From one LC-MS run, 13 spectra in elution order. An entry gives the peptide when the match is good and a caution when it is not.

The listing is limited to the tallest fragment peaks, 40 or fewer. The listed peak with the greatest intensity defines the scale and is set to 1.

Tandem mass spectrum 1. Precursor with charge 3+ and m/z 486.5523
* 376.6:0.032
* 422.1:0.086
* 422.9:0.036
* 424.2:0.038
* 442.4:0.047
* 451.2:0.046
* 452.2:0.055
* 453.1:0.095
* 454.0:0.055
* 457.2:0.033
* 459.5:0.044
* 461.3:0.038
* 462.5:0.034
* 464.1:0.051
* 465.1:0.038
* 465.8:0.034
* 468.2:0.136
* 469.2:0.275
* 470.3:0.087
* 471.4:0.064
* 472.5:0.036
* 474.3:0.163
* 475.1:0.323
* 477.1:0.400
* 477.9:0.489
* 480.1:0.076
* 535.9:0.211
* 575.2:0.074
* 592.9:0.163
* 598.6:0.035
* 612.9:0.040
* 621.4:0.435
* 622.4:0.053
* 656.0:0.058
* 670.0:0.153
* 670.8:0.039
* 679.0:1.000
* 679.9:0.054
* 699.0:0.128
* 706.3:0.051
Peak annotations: 461.3 -> y4+, 575.2 -> y5+, 706.3 -> y6+, 422.1 -> y7++, 535.9 -> y9++, 592.9 -> y10++, 621.4 -> y11++, 679.0 -> y12++, 453.1 -> y12+++, 670.0 -> y12-H2O++, 469.2 -> b5-H2O+, 470.3 -> b5-H2O+ M+1
Proposed peptide: TN(+0.98)GNVQHMNANEK
Chance of being right: 0.95
Intensity explained: 50%; Bond coverage: 8 of 12; Order not shown by the fragments: V5-Q6, A10-K13

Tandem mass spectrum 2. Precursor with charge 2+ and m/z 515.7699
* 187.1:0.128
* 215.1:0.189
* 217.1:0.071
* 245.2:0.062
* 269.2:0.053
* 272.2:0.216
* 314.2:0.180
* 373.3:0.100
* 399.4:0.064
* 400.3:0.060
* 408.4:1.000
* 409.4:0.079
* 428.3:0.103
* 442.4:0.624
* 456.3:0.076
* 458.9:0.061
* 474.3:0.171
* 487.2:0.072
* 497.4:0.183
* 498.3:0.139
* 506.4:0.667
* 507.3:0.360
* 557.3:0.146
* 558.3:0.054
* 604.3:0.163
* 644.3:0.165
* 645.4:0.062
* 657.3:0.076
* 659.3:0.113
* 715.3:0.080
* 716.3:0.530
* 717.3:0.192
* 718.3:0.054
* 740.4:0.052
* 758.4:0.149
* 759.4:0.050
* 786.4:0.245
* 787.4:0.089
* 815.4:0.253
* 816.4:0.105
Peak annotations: 272.2 -> y2+, 373.3 -> y3+, 474.3 -> y4+, 659.3 -> y6+, 716.3 -> y7+, 815.4 -> y8+, 408.4 -> y8++, 215.1 -> b2+, 314.2 -> b3+, 428.3 -> b5+, 657.3 -> b7+, 758.4 -> b8+, 456.3 -> y4-H2O+, 399.4 -> y8-H2O++, 740.4 -> b8-H2O+, 187.1 -> a2+, 506.4 -> precursor-H2O++, 717.3 -> y7+ M+1, 759.4 -> b8+ M+1, 816.4 -> y8+ M+1
Proposed peptide: DVVGGQTTPR as its M+1 isotope
Chance of being right: 0.99
Intensity explained: 61%; Bond coverage: 7 of 9; Order not shown by the fragments: D1-V2, P9-R10

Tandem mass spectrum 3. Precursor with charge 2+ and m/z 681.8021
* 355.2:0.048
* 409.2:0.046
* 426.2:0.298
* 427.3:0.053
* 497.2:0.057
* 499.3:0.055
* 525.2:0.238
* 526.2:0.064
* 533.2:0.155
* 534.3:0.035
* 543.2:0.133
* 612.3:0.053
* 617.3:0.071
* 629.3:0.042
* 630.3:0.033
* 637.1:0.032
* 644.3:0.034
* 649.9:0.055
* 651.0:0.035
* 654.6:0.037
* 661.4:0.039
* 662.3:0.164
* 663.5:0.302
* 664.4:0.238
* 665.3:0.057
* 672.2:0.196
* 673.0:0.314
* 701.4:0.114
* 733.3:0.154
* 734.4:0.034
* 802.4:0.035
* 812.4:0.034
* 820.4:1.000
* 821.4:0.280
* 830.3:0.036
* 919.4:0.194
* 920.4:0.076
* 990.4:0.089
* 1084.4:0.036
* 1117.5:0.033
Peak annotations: 533.2 -> y5+, 662.3 -> y6+, 733.3 -> y7+, 820.4 -> y8+, 919.4 -> y9+, 990.4 -> y10+, 617.3 -> y12++, 543.2 -> b5+, 630.3 -> b6+, 701.4 -> b7+, 830.3 -> b8+, 1117.5 -> b11+, 644.3 -> y6-H2O+, 355.2 -> b3-H2O+, 426.2 -> b4-H2O+, 525.2 -> b5-H2O+, 612.3 -> b6-H2O+, 812.4 -> b8-H2O+, 673.0 -> precursor-H2O++, 427.3 -> b4-H2O+ M+1, 534.3 -> y5+ M+1, 734.4 -> y7+ M+1, 821.4 -> y8+ M+1, 920.4 -> y9+ M+1
Proposed peptide: ENEAVSAEN(+0.98)GDVK
Chance of being right: 0.95
Intensity explained: 73%; Bond coverage: 8 of 12; Order not shown by the fragments: N2-E3, N9-D11, V12-K13

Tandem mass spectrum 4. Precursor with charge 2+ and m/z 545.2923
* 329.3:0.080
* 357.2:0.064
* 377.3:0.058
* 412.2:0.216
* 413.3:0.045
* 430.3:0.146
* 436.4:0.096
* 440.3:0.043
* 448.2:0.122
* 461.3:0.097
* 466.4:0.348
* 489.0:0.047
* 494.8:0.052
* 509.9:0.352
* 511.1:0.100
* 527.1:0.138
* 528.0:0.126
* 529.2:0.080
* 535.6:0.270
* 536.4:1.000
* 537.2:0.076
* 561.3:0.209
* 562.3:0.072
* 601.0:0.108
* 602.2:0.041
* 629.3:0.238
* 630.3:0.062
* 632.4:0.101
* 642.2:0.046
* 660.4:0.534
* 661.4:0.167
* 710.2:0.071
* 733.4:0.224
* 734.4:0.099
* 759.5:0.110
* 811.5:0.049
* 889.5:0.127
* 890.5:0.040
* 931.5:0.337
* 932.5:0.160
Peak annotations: 377.3 -> y3+, 448.2 -> y4+, 561.3 -> y5+, 660.4 -> y6+, 759.5 -> y7+, 931.5 -> y9+, 466.4 -> y9++, 509.9 -> y10++, 529.2 -> b6+, 412.2 -> b5-H2O+, 430.3 -> b5+ or y4-H2O+, 536.4 -> precursor-H2O++, 413.3 -> b5-H2O+ M+1, 562.3 -> y5+ M+1, 661.4 -> y6+ M+1, 932.5 -> y9+ M+1
Proposed peptide: ASN(+0.98)GVVLATEK
Chance of being right: 0.98
Intensity explained: 62%; Bond coverage: 7 of 10; Order not shown by the fragments: N3-G4, T9-K11

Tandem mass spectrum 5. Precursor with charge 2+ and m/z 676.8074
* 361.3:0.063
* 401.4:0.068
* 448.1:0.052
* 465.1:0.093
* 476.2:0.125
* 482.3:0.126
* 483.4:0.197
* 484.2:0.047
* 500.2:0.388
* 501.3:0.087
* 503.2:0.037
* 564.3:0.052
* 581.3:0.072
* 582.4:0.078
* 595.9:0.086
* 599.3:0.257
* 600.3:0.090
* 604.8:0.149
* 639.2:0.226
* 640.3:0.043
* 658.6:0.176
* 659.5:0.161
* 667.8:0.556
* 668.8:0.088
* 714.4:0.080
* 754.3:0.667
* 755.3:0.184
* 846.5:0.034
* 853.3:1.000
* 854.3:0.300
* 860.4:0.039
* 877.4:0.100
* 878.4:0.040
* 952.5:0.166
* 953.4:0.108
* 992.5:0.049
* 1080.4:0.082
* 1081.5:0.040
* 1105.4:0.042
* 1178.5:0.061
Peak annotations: 361.3 -> y3+, 476.2 -> y4+, 639.2 -> y5+, 754.3 -> y6+, 853.3 -> y7+, 952.5 -> y8+, 1080.4 -> y9+, 604.8 -> y10++, 500.2 -> b5+, 599.3 -> b6+, 714.4 -> b7+, 877.4 -> b8+, 992.5 -> b9+, 1178.5 -> b11+, 595.9 -> y10-H2O++, 482.3 -> b5-H2O+, 581.3 -> b6-H2O+, 582.4 -> b6-NH3+, 860.4 -> b8-NH3+, 667.8 -> precursor-H2O++, 501.3 -> b5+ M+1, 600.3 -> b6+ M+1, 640.3 -> y5+ M+1, 755.3 -> y6+ M+1, 854.3 -> y7+ M+1, 878.4 -> b8+ M+1, 953.4 -> y8+ M+1, 1081.5 -> y9+ M+1
Proposed peptide: GSQQVVDYN(+0.98)GER
Chance of being right: 0.99
Intensity explained: 83%; Bond coverage: 9 of 11; Order not shown by the fragments: G1-S2, G10-E11

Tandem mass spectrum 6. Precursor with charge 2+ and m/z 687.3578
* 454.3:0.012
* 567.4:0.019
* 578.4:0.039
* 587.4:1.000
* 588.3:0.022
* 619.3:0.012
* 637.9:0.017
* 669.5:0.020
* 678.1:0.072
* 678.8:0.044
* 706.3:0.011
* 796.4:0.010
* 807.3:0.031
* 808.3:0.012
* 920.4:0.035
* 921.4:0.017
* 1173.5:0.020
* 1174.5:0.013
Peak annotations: 706.3 -> y5+, 807.3 -> y6+, 920.4 -> y7+, 1173.5 -> y10+, 587.4 -> y10++, 567.4 -> b6+, 796.4 -> b8+, 808.3 -> y6+ M+1, 921.4 -> y7+ M+1, 1174.5 -> y10+ M+1
Proposed peptide: VTPGVLTQEQC(+71.04)K
Chance of being right: 0.70

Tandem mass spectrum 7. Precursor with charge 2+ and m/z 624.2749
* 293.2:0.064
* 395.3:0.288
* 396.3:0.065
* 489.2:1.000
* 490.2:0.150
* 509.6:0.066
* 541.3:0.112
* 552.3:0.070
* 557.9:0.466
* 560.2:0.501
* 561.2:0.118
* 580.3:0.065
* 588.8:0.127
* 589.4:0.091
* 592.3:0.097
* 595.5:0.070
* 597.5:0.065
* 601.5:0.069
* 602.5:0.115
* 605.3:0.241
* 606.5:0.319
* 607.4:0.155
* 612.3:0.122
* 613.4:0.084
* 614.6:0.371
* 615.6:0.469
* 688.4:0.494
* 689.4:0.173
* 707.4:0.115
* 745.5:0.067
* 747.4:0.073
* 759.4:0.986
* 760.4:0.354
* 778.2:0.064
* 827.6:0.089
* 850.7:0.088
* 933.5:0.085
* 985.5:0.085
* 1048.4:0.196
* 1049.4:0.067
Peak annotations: 489.2 -> y4+, 560.2 -> y5+, 707.4 -> y6+, 933.5 -> y8+, 1048.4 -> y9+, 588.8 -> y10++, 541.3 -> b5+, 688.4 -> b6+, 759.4 -> b7+, 985.5 -> b9+, 557.9 -> b10++, 395.3 -> b4-NH3+, 615.6 -> precursor-H2O++, 396.3 -> b4-NH3+ M+1, 490.2 -> y4+ M+1, 561.2 -> y5+ M+1, 689.4 -> b6+ M+1, 760.4 -> b7+ M+1, 1049.4 -> y9+ M+1
Proposed peptide: AKDPQ(+0.98)FAPEED
Chance of being right: 0.95
Intensity explained: 71%; Bond coverage: 8 of 10; Order not shown by the fragments: P4-Q5, P8-E9

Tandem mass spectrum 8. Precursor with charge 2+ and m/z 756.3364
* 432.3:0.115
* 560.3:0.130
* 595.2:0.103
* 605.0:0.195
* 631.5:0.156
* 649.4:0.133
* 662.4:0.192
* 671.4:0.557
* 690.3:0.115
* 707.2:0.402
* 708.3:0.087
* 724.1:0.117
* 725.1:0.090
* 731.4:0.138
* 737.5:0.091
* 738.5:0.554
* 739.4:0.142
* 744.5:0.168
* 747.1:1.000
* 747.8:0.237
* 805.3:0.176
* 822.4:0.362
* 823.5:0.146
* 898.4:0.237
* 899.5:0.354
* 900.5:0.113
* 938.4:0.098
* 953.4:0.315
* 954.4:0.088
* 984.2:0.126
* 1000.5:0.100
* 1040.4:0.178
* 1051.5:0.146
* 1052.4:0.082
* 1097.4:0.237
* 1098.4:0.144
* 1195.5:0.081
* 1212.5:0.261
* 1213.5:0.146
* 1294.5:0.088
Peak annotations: 432.3 -> y4+, 560.3 -> y5+, 822.4 -> y7+, 953.4 -> y8+, 1040.4 -> y9+, 1097.4 -> y10+, 1212.5 -> y11+, 671.4 -> y12++, 805.3 -> b8+, 1195.5 -> b11+, 1294.5 -> b12+, 690.3 -> b7+ or y6-NH3+, 707.2 -> y6+ or y13++, 747.1 -> precursor-H2O++, 823.5 -> y7+ M+1, 954.4 -> y8+ M+1, 1098.4 -> y10+ M+1, 1213.5 -> y11+ M+1
Proposed peptide: VAEN(+0.98)GSMDFQDVAK
Chance of being right: 0.95
Intensity explained: 55%; Bond coverage: 11 of 13; Order not shown by the fragments: V1-A2, A13-K14

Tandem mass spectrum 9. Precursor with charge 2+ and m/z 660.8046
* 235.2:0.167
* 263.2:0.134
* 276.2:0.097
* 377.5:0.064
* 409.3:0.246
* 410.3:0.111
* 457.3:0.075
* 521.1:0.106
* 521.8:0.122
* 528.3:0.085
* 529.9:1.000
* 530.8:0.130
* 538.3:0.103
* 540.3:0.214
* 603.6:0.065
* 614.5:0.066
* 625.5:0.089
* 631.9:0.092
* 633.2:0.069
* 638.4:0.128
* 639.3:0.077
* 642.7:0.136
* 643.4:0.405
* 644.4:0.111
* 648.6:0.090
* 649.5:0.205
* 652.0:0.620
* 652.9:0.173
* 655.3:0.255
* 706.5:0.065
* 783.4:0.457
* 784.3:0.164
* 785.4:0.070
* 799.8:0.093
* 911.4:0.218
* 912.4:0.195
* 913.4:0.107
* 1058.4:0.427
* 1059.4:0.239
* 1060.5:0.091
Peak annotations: 409.3 -> y3+, 540.3 -> y4+, 655.3 -> y5+, 783.4 -> y6+, 911.4 -> y7+, 1058.4 -> y8+, 529.9 -> y8++, 263.2 -> b2+, 410.3 -> b3+, 538.3 -> b4+, 912.4 -> b7+, 235.2 -> a2+, 652.0 -> precursor-H2O++, 784.3 -> y6+ M+1, 913.4 -> b7+ M+1, 1059.4 -> y8+ M+1
Proposed peptide: YVFQQN(+0.98)MYAR
Chance of being right: 0.98
Intensity explained: 63%; Bond coverage: 6 of 9; Order not shown by the fragments: Y1-V2, Y8-R10

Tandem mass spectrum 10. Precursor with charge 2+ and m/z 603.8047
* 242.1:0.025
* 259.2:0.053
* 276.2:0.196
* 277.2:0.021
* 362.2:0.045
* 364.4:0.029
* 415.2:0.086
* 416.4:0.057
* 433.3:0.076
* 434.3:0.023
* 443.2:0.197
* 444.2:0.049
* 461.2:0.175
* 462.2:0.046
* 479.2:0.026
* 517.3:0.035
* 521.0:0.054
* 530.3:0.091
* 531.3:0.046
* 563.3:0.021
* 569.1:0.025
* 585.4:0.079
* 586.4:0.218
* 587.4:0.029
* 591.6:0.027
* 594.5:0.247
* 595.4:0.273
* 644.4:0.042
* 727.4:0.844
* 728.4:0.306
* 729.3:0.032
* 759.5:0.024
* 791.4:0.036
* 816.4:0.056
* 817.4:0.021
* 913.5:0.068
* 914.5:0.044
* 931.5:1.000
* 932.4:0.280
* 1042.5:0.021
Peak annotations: 644.4 -> y6+, 759.5 -> y7+, 816.4 -> y8+, 931.5 -> y9+, 530.3 -> y10++, 276.2 -> b2+, 563.3 -> b5+, 791.4 -> b7+, 242.1 -> y2-H2O+, 913.5 -> y9-H2O+, 259.2 -> b2-NH3+, 594.5 -> precursor-H2O++, 817.4 -> y8+ M+1, 932.4 -> y9+ M+1
Proposed peptide: FQN(+0.98)GDIDGVLK
Chance of being right: 0.98
Intensity explained: 43%; Bond coverage: 6 of 10; Order not shown by the fragments: I6-D7, G8-K11

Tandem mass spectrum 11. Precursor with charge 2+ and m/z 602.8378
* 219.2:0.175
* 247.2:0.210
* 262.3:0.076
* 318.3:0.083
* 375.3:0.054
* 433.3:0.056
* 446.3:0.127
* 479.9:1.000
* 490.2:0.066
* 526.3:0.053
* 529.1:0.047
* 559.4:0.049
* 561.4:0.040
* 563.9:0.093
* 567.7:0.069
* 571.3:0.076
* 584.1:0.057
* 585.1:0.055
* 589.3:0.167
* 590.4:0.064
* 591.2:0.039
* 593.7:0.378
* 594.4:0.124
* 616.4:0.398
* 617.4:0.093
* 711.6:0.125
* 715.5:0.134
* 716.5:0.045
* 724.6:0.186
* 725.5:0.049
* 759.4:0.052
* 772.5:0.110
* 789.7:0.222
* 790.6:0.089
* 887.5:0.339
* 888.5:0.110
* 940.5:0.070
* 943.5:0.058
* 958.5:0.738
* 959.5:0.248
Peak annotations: 262.3 -> y2+, 375.3 -> y3+, 446.3 -> y4+, 559.4 -> y5+, 616.4 -> y6+, 715.5 -> y7+, 772.5 -> y8+, 887.5 -> y9+, 958.5 -> y10+, 479.9 -> y10++, 247.2 -> b2+, 318.3 -> b3+, 433.3 -> b4+, 490.2 -> b5+, 589.3 -> b6+, 759.4 -> b8+, 943.5 -> b10+, 940.5 -> y10-H2O+, 571.3 -> b6-H2O+, 219.2 -> a2+, 561.4 -> a6+, 593.7 -> precursor-H2O++, 590.4 -> b6+ M+1, 617.4 -> y6+ M+1, 716.5 -> y7+ M+1, 888.5 -> y9+ M+1, 959.5 -> y10+ M+1
Proposed peptide: FVAN(+0.98)GVGLAISR
Chance of being right: 0.99
Intensity explained: 81%; Bond coverage: 9 of 11; Order not shown by the fragments: F1-V2, S11-R12

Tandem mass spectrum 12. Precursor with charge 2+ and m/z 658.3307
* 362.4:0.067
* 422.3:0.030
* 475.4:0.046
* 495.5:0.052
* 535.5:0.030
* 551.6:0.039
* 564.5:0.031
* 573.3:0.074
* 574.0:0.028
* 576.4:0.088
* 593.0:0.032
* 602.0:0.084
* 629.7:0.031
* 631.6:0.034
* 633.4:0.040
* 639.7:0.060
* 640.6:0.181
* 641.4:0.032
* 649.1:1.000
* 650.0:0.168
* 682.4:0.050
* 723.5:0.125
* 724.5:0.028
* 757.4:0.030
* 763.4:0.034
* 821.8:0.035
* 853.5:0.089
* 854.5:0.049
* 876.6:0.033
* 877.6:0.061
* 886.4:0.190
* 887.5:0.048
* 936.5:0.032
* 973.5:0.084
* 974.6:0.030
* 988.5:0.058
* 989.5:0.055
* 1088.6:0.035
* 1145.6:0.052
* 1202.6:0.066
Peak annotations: 475.4 -> y4+, 576.4 -> y5+, 723.5 -> y6+, 886.4 -> y7+, 973.5 -> y8+, 1088.6 -> y9+, 1145.6 -> y10+, 573.3 -> y10++, 1202.6 -> y11+, 602.0 -> y11++, 936.5 -> b9-H2O+, 649.1 -> precursor-H2O++, 724.5 -> y6+ M+1, 887.5 -> y7+ M+1, 974.6 -> y8+ M+1
Proposed peptide: IGGN(+0.98)SYFTITNK
Chance of being right: 0.98
Intensity explained: 60%; Bond coverage: 8 of 11; Order not shown by the fragments: I9-K12

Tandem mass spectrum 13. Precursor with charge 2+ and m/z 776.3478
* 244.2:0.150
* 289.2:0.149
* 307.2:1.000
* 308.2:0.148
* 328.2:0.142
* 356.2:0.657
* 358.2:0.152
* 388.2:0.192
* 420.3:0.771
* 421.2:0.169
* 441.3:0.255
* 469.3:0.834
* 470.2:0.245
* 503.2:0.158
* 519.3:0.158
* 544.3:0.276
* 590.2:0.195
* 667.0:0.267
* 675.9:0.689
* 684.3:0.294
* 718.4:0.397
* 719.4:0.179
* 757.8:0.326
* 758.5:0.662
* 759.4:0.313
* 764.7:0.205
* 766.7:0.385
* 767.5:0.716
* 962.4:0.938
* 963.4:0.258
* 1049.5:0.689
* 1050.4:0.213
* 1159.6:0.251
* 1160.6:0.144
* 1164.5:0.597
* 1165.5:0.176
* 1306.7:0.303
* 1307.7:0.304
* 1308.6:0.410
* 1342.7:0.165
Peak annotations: 244.2 -> y2+, 358.2 -> y3+, 544.3 -> y5+, 718.4 -> y6+, 962.4 -> y8+, 1049.5 -> y9+, 1164.5 -> y10+, 675.9 -> y11++, 388.2 -> b3+, 503.2 -> b4+, 590.2 -> b5+, 1308.6 -> b11+, 667.0 -> y11-H2O++, 767.5 -> precursor-H2O++, 719.4 -> y6+ M+1, 963.4 -> y8+ M+1, 1050.4 -> y9+ M+1, 1165.5 -> y10+ M+1
Proposed peptide: NSWDSPFC(+71.04)SVNPK
Chance of being right: 0.75

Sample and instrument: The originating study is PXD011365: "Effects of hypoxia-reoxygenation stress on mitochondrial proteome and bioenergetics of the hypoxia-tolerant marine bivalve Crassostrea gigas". This one is from Magallana gigas. The sample: material: gill mitochondria; extract: phosphoprotein-enriched mitochondrial proteins. Proteins were digested with trypsin. Frag. method: CID. The fragment scans are low resolution (about ±0.5 m/z).